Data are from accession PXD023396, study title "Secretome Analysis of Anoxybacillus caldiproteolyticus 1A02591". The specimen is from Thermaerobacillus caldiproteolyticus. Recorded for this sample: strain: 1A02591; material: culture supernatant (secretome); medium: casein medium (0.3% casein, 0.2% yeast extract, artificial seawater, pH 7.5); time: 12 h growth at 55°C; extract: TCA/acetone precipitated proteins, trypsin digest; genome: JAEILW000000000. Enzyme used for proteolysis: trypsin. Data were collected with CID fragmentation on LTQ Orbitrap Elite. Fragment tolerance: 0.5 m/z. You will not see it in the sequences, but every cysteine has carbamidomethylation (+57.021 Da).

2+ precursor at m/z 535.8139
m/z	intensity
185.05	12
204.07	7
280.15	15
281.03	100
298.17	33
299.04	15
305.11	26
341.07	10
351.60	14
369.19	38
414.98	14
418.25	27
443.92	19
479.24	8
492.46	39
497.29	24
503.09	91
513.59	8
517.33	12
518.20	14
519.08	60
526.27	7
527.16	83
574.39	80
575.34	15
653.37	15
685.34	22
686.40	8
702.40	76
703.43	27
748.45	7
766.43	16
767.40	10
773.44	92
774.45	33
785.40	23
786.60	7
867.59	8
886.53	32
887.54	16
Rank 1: SPLAQGVLTGK (99%)
Modifications: none | Molecular formula: C47H83N13O15 | Calculated mass: 1069.6132 Da | Intensity explained: 69% | Backbone bonds with an ion: 9 of 10 | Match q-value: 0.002 | Source protein: Voltage-dependent potassium channel beta subunit (HNR31_002910, A0A7W0BZZ3) | Residues: 206-216 | Neutral mass: 1069.613 Da | Residues the ladder does not order: G10-K11
Marked peaks: 185.05 is b2, 204.07 is y2, 280.15 is b3-18, 298.17 is b3, 305.11 is y3, 369.19 is b4, 418.25 is y4, 443.92 is y9(2+), 479.24 is b5-18, 492.46 is y10(2+), 497.29 is b5, 517.33 is y5, 526.27 is a6, 527.16 is parent-18(2+), 574.39 is y6, 575.34 is y6 13C, 653.37 is b7, 685.34 is y7-17, 686.40 is y7-17 13C, 702.40 is y7, 703.43 is y7 13C, 748.45 is b8-18, 766.43 is b8, 767.40 is b8 13C, 773.44 is y8, 774.45 is y8 13C, 867.59 is b9, 886.53 is y9, 887.54 is y9 13C